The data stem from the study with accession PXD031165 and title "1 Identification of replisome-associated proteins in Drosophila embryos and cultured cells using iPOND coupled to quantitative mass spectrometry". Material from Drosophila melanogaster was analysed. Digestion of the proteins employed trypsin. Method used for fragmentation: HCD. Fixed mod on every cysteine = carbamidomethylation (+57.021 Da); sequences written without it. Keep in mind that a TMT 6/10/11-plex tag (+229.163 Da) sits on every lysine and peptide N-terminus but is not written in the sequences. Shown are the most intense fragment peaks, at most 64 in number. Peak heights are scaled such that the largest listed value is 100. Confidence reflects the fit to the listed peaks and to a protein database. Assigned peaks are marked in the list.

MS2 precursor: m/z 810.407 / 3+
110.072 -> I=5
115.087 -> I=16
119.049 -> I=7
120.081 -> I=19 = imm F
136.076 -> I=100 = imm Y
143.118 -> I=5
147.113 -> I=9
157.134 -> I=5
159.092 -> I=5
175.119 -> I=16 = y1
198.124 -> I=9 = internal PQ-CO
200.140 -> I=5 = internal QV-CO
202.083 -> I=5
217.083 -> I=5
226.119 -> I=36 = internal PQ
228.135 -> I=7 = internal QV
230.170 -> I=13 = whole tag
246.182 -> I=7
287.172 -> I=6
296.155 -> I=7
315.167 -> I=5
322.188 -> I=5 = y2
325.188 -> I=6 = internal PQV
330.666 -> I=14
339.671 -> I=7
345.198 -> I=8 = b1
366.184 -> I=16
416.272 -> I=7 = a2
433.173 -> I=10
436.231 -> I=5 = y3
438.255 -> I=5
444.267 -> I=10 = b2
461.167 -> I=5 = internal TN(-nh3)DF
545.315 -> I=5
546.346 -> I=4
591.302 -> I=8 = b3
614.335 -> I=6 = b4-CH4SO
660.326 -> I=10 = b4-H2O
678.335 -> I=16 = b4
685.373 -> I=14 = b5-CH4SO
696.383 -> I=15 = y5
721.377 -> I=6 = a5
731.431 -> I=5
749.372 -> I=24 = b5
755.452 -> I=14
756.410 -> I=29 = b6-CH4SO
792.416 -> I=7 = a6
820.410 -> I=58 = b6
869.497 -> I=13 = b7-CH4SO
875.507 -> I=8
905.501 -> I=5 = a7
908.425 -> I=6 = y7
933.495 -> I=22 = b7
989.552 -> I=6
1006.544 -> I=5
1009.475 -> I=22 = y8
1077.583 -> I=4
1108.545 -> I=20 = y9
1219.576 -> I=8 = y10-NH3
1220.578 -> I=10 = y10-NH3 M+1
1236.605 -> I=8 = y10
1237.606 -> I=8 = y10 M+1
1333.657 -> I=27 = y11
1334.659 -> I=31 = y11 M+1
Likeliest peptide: DVM(ox)SAALYPQVTN(-nh3)DFLNFR - likely, 70%; else anything else - long shot, 30%